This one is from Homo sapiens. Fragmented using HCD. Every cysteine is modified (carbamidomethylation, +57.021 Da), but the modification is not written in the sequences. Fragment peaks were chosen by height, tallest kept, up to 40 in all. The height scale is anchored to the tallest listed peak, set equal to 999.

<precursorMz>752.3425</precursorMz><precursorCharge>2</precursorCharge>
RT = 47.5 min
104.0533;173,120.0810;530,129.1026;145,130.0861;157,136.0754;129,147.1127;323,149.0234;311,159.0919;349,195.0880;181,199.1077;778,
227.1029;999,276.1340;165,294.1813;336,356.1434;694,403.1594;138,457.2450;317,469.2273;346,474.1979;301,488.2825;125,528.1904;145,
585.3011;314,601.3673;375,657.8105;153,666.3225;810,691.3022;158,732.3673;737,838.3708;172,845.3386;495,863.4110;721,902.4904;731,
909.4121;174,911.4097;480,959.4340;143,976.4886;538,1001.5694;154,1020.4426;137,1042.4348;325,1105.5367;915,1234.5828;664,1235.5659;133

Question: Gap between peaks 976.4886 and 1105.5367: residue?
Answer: Between the peaks lies a gap of 129.0481, matching glutamate (E), for which the residue mass is 129.0426.

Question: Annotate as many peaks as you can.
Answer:
m/z 147.1127: y1 +K
m/z 294.1813: y2 +F
m/z 457.2450: y3 +Y
m/z 585.3011: y4 +Q
m/z 732.3673: y5 +F
m/z 863.4110: y6 +M
m/z 976.4886: y7 +L
m/z 1105.5367: y8 +E
m/z 1234.5828: y9 +E
m/z 666.3225: y10^2 +P
m/z 528.1904: b5
m/z 129.1026: y1-H2O
m/z 130.0861: y1-NH3
m/z 657.8105: y10-NH3^2
m/z 199.1077: internal PE-CO
m/z 227.1029: internal PE
m/z 276.1340: internal FQ
m/z 356.1434: internal PEE
m/z 469.2273: internal PEEL
m/z 104.0533: Imm-M
m/z 120.0810: Imm-F
m/z 136.0754: Imm-Y

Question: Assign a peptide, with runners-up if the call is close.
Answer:
- GDPEELMFQYFK: 99%